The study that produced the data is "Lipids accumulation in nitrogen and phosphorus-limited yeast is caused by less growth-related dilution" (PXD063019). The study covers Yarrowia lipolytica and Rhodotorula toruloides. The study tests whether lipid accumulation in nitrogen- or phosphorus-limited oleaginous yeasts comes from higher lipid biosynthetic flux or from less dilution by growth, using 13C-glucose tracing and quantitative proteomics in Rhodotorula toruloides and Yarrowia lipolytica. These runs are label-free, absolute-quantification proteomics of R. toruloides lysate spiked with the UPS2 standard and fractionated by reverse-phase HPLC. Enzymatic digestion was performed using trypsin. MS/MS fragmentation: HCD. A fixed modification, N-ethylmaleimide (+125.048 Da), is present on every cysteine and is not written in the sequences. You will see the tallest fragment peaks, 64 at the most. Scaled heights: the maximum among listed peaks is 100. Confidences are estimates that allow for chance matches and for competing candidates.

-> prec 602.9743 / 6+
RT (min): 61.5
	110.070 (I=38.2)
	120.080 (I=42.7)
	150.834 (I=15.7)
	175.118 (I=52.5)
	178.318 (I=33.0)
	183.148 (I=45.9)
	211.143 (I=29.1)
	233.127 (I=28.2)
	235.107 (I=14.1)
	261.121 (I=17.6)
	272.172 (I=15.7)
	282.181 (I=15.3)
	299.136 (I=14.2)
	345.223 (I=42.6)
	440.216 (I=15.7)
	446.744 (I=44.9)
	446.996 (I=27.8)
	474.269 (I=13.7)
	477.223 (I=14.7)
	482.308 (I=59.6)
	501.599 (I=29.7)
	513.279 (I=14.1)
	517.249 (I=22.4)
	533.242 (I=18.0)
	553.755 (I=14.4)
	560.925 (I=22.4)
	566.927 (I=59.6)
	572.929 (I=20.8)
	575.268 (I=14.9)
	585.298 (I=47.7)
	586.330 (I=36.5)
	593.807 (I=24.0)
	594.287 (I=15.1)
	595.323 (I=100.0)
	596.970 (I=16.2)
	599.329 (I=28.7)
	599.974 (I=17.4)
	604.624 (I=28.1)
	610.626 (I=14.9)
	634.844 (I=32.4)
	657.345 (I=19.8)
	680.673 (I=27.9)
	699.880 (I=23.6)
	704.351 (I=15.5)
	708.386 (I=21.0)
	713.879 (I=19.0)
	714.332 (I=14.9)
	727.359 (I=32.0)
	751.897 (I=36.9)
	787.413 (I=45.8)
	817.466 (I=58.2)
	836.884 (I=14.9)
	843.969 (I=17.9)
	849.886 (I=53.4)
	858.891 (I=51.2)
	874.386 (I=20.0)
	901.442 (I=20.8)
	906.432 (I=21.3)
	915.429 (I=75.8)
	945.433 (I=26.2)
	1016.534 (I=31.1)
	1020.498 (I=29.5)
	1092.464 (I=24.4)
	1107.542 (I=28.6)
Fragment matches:
ion	m/z
y1 +R	175.118
y2 +P	272.172
y4 +PL	482.308
y7 +PTH	817.466
y9²⁺ +HA	513.279
y11²⁺ +AT	599.329
y12²⁺ +A	634.844
y13²⁺ +F	708.386
y14²⁺ +S	751.897
y14³⁺	501.599
y15²⁺ +A	787.413
y16²⁺ +L	843.969
y17³⁺ +P	595.323
b12²⁺	714.332
b15²⁺ +STT	858.891
b15³⁺	572.929
b16²⁺ +L	915.429
b16³⁺	610.626
b18²⁺ +PL	1020.498
b18³⁺	680.673
b19³⁺ +A	704.351
y13-NH3²⁺	699.880
b15-H2O²⁺	849.886
b16-H2O²⁺	906.432
precursor-H2O⁶⁺	599.974
int. LP-CO	183.148
int. LP	211.143
int. SF	235.107
int. PLA	282.181
Imm-H	110.070
Imm-F	120.080
Proposed peptide: (+42.01)-MDDPRPPRPGEHSTTLPLASFAATHAPTHPLPR
Est. probability: 0.90
Elemental formula: C159H246N48O47S; Monoisotopic mass: 3611.8056 Da; Precursor mass error: -0.9 ppm; Neutral mass: 3611.802 Da